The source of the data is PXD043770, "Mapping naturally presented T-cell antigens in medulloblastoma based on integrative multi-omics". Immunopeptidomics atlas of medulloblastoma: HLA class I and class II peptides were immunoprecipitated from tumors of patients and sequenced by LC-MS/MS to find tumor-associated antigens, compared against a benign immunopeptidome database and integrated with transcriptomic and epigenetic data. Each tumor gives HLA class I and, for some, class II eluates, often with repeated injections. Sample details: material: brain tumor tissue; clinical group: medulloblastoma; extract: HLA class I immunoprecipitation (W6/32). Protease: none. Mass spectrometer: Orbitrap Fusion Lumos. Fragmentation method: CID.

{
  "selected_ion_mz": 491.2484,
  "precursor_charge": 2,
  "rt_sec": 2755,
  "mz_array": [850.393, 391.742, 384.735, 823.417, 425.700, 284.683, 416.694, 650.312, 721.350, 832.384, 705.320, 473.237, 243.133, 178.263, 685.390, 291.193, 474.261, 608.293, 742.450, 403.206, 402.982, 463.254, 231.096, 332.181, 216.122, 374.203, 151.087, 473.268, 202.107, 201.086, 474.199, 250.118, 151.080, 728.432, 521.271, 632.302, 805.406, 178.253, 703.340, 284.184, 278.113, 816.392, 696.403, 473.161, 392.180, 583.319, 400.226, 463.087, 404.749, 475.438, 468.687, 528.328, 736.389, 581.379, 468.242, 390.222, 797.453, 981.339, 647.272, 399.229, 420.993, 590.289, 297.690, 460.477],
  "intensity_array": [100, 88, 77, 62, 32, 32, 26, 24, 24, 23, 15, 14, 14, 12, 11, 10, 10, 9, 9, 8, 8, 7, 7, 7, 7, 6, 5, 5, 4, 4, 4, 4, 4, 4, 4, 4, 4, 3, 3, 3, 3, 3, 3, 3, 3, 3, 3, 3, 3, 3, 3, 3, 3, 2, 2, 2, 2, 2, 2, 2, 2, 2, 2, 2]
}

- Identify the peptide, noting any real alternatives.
  SASKFEAEL, firm

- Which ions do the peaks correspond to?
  {"332.181": "y3", "608.293": "y5", "736.389": "y6", "823.417": "y7", "374.203": "b4", "521.271": "b5", "650.312": "b6", "721.350": "b7", "850.393": "b8", "425.700": "b8++", "243.133": "y2-H2O", "805.406": "y7-H2O", "403.206": "y7-H2O++", "632.302": "b6-H2O", "703.340": "b7-H2O", "832.384": "b8-H2O", "416.694": "b8-H2O++", "201.086": "internal EA"}

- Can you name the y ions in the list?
  y3, y5, y6 and y7.